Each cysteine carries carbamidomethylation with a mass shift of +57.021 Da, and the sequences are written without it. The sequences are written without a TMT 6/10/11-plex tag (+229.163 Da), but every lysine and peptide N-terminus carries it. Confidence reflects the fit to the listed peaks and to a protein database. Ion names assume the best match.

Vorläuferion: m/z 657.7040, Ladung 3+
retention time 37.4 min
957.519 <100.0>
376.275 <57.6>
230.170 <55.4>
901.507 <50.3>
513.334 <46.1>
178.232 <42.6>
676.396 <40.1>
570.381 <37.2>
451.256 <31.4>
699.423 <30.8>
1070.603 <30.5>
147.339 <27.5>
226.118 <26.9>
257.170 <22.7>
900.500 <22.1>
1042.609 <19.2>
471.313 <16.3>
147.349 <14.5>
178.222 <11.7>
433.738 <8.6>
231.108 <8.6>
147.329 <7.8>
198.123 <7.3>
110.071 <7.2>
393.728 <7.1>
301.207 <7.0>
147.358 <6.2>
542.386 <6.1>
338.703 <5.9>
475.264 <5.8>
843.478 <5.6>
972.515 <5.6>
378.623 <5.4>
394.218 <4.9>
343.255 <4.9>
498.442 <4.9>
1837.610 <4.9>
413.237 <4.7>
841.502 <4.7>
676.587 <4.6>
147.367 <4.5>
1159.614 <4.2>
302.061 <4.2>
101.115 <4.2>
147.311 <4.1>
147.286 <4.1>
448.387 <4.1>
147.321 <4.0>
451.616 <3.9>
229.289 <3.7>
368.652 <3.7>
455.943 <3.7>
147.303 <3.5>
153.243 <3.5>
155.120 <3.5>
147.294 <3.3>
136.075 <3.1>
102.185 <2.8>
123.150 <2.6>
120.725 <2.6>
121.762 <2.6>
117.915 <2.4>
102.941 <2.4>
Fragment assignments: 110.071 Imm-H; 136.075 Imm-Y; 198.123 int. PQ-CO; 226.118 int. PQ; 230.170 tag ion; 257.170 y2++; 301.207 b1; 338.703 y3++; 376.275 y1; 394.218 y4-NH3++; 451.256 y5++; 471.313 b3; 513.334 y2; 542.386 a4; 570.381 b4; 676.396 y3; 699.423 b5; 843.478 b7; 900.500 b8; 901.507 y5; 957.519 b9; 1042.609 a10; 1070.603 b10
Peptide call: ALGVESGGGLPQYHK
Conf.: 99%
PTMs: only the fixed ones
Formula: C83[13C]8H145N21[15N]2O25
Error: -4.5 ppm
Share of listed intensity explained: 71%
Bond coverage: 11 of 14
Neutral mass: 1970.090 Da
Residues the ladder does not order: L2-G3, S6-G7, P11-Q12

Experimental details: Sample species: Rattus norvegicus. The peptides come from proteins digested with trypsin. Acquisition details: instrument Q Exactive, fragmentation HCD.